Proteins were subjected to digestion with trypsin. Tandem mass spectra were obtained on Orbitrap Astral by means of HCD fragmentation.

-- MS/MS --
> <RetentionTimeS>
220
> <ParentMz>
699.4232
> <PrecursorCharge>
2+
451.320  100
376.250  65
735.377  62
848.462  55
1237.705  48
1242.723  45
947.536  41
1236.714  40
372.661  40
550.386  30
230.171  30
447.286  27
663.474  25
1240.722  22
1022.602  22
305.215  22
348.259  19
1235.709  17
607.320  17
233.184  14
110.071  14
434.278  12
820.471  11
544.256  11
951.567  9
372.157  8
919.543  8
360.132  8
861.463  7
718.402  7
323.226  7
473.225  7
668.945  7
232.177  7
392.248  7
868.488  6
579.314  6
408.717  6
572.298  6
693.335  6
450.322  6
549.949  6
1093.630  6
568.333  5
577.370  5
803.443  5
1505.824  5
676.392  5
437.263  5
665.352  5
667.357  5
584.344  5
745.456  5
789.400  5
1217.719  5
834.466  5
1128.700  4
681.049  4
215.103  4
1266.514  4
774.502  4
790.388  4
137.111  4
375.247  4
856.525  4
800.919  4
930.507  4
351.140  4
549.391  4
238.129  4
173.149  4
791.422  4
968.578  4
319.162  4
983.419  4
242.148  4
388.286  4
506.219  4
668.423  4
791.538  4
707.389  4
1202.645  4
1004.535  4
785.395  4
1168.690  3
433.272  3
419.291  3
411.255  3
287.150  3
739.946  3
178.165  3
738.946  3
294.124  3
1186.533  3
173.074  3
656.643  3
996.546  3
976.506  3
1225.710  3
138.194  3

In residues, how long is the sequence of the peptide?
7 residues long.

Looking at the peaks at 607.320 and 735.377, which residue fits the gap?
The separation is 128.057, consistent with glutamine (Q) at residue mass 128.059.

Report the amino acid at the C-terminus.
Lysine (K).

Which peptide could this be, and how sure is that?
(+304.21)-AAC(+57.02)QLVK(+304.21) (secure)

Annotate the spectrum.
int. QL at 242.148 | intact tag at 305.215 | a1 at 348.259 | int. AC(+57.02)Q at 360.132 | b1 at 376.250 | a2 at 419.291 | b2 at 447.286 | y1 at 451.320 | y2 at 550.386 | a3 at 579.314 | b3 at 607.320 | y3 at 663.474 | b4 at 735.377 | y4-NH3 at 774.502 | y4 at 791.538 | a5 at 820.471 | b5 at 848.462 | b6-NH3 at 930.507 | b6 at 947.536 | y5 at 951.567 | y6 at 1022.602